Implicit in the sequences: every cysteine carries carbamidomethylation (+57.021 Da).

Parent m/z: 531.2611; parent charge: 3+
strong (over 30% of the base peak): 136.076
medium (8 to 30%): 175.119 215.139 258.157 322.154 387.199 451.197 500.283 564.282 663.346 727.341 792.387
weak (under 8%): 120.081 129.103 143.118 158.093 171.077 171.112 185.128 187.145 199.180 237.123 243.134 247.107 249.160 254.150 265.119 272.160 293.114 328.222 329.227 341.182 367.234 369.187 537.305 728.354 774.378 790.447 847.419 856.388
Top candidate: LGLTSTYEYLEM[+15.9949]R, probability 0.95
Chemical formula: C70H110N16O24S | Monoisotopic mass: 1590.7600 Da | Error: +0.9 ppm | Share of listed intensity explained: 87% | Bonds covered: 7 of 12 | Protein: Sodium/iodide cotransporter (SLC5A5, Q92911) | Neutral mass: 1590.761 Da | Stretches of unproven order: L1-G2, L3-Y7
Annotation: {"imm(Y)": 136.076, "a2": 143.118, "y1-NH3": 158.093, "b2": 171.112, "y1": 175.119, "int LT-CO": 187.145, "int LT": 215.139, "int TY-CO": 237.123, "int LE": 243.134, "int TY-H2O": 247.107, "int GLT-H2O": 254.150, "y2-CH4SO": 258.157, "int TY": 265.119, "int GLT": 272.160, "int YE": 293.114, "y2": 322.154, "b4-H2O": 367.234, "y3-CH4SO": 387.199, "y3": 451.197, "y4-CH4SO": 500.283, "y4": 564.282, "y5-CH4SO": 663.346, "y5": 727.341, "y6-CH4SO": 792.387, "b8-H2O": 847.419, "y6": 856.388}

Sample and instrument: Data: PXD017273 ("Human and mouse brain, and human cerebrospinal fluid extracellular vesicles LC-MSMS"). Species listed for the study: Homo sapiens and Mus musculus. The study develops and quality-controls protocols for separating extracellular vesicles from human and mouse brain tissue and from human cerebrospinal fluid, characterising them biophysically and by proteomics. This deposited run covers the proteome of extracellular vesicles isolated from human cerebrospinal fluid. Sample details: material: cerebrospinal fluid extracellular vesicles; extract: phosphatidylserine affinity capture (MagCapture), in-gel digestion. The proteins had been digested by trypsin. Mass spectrometer: Q Exactive HF. Fragmentation method: HCD.